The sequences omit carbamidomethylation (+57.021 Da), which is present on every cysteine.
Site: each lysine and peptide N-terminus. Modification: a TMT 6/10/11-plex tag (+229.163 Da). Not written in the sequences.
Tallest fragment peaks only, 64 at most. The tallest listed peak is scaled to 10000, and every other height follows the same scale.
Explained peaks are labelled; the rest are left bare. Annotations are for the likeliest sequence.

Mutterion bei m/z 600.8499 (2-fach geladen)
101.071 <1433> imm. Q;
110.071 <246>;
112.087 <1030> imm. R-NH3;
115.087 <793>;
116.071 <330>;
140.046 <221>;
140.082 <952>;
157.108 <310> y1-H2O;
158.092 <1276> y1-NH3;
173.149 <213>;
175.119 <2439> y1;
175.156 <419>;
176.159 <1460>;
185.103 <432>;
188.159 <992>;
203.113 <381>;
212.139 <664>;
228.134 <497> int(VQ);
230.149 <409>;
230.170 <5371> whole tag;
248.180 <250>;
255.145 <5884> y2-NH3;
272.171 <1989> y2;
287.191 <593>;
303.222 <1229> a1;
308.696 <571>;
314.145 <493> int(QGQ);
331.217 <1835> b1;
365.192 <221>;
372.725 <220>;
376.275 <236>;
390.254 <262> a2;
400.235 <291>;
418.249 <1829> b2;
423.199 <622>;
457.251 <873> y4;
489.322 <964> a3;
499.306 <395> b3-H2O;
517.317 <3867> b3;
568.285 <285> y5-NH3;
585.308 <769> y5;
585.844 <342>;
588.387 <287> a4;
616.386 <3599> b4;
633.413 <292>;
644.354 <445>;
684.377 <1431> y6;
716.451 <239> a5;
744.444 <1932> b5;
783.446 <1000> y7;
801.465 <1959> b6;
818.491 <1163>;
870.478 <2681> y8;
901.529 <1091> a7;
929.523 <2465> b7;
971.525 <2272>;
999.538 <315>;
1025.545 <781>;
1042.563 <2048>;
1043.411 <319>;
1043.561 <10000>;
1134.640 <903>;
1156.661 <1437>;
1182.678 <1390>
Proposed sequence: TSVVQGQPR [secure]
PTMs: only the fixed ones
Chemical formula: C48[13C]4H90N15[15N]O16
Explained intensity: 61%
Bond coverage: 8 of 8
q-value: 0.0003
Taxon: Nematostella vectensis
Measured neutral mass: 1199.685 Da

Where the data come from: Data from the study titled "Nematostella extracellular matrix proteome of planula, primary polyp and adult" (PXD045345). The sample was taken from Nematostella vectensis. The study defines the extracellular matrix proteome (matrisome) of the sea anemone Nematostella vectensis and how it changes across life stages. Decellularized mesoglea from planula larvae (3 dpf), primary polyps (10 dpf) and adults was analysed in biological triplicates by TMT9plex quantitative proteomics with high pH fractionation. Sample conditions: material: decellularized mesoglea (extracellular matrix). The proteins had been digested by trypsin. Tandem mass spectra were obtained on Q Exactive.